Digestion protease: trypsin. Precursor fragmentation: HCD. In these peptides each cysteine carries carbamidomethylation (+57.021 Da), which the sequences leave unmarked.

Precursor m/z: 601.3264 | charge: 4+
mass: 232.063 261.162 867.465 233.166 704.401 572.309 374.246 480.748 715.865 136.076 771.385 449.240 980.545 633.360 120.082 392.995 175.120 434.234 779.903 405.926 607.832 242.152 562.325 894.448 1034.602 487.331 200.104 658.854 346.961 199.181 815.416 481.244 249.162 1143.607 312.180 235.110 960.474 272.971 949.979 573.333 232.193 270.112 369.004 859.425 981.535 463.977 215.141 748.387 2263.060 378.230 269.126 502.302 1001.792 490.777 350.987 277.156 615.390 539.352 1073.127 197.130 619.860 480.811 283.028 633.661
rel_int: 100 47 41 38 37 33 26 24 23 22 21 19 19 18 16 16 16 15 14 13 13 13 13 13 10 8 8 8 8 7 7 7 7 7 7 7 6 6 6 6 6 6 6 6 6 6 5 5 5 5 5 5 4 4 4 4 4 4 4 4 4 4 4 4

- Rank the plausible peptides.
  IFLIQASAQDTAYLYAAIHHR
Confidence: 99%

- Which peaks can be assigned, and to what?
  175.120 y1
312.180 y2
449.240 y3
562.325 y4
633.360 y5
704.401 y6
867.465 y7
434.234 y7++
980.545 y8
490.777 y8++
1143.607 y9
572.309 y9++
607.832 y10++
715.865 y12++
779.903 y13++
815.416 y14++
894.448 y16++
261.162 b2
374.246 b3
487.331 b4
615.390 b5
771.385 y13-NH3++
949.979 y17-NH3++
233.166 a2
200.104 int(QA)
235.110 int(AY)
242.152 int(IQ)
249.162 int(YL-CO)
277.156 int(YL)
502.302 int(FLIQ)
120.082 imm. F
136.076 imm. Y

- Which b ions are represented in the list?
  b2, b3, b4 and b5.

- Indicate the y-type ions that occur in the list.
  y1, y2, y3, y4, y5, y6, y7, y8, y9, y10, y12, y13, y14 and y16.

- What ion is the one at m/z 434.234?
  m/z 434.234 represents y7++, namely the last 7 residues (YAAIHHR), charge 2+.

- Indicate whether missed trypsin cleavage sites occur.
  Count: 0.